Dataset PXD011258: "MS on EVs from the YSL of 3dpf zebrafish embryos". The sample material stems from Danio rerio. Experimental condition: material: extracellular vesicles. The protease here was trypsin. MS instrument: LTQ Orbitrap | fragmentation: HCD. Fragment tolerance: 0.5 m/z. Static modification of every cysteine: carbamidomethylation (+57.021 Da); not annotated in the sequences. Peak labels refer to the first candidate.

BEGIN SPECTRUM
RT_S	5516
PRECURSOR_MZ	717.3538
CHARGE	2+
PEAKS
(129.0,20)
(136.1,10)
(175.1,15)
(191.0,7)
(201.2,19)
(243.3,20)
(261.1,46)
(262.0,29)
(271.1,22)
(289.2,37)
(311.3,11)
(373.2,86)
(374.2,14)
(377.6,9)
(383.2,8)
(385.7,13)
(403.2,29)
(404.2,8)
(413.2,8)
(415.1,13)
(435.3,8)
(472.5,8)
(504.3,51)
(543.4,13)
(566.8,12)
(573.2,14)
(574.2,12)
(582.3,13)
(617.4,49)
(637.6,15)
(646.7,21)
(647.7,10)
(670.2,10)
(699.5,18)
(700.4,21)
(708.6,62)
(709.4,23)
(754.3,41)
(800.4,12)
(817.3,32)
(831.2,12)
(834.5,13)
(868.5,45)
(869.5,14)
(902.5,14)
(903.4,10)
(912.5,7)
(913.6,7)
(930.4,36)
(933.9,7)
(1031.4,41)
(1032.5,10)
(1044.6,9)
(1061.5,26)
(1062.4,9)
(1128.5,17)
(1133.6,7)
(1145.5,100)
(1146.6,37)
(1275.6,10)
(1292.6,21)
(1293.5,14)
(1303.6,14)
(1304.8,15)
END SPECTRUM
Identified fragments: 1145.5 -> y9, 373.2 -> y3, 708.6 -> p-H2O++, 504.3 -> y4, 617.4 -> y5, 261.1 -> a2, 868.5 -> y7, 1031.4 -> y8, 754.3 -> y6, 289.2 -> b2, 1146.6 -> y9 isotope, 930.4 -> b7, 817.3 -> b6, 403.2 -> b3, 1061.5 -> b8, 271.1 -> b2-H2O, 1292.6 -> y10, 1128.5 -> y9-NH3, 175.1 -> y1, 573.2 -> y9++, 374.2 -> y3 isotope, 1293.5 -> y10 isotope, 869.5 -> y7 isotope, 902.5 -> a7, 1032.5 -> y8 isotope, 1275.6 -> y10-NH3, 136.1 -> immonium Y, 377.6 -> y6++, 1062.4 -> b8 isotope, 404.2 -> b3 isotope, 912.5 -> b7-H2O
First choice: [Acetyl]-VFNYNHLMPTR, 70%
Observed mass: 1432.693 Da